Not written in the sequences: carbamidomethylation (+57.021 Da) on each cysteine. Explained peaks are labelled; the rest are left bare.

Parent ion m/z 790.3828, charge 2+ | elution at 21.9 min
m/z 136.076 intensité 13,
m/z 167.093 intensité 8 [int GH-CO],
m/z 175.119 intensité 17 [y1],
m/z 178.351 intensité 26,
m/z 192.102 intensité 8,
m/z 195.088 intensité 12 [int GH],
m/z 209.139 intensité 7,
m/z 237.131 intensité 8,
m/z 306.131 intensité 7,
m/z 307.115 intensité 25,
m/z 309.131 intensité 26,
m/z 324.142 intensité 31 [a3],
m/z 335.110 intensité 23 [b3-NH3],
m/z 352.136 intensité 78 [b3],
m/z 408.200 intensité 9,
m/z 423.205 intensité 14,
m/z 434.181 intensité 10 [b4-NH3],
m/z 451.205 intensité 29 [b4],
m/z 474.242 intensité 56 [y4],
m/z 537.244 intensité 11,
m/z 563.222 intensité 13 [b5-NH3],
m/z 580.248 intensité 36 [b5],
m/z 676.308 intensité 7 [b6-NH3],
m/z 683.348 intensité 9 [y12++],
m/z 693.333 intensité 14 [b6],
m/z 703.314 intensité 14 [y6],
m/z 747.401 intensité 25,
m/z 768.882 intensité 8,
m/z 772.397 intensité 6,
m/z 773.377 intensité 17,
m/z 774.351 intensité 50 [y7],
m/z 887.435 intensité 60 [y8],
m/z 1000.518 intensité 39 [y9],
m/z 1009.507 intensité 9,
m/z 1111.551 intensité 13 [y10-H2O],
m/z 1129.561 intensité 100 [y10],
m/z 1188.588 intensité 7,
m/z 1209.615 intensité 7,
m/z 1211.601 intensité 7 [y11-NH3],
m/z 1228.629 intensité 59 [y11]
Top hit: [Carbamyl]-NGHVEIIANDQGNR (probable)
Modified residues: carbamylation on the N-terminus | Formula: C63H102N24O24 | Share of listed intensity explained: 74% | Cleavages seen: 9 of 13 | Observed mass: 1578.751 Da

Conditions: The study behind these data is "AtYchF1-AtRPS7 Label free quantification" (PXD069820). Species of origin: Arabidopsis thaliana. Total protein from 11-day-old whole seedlings, chloroform-methanol precipitation, urea lysis, DTT/iodoacetamide, overnight tryptic digestion, C18 desalting; label-free LC-MS/MS on an Orbitrap Fusion Lumos. Sample conditions: material: whole seedlings; time: 11 days old. Digestion was done with trypsin. The spectra come from Orbitrap Fusion Lumos, and fragmentation was by HCD.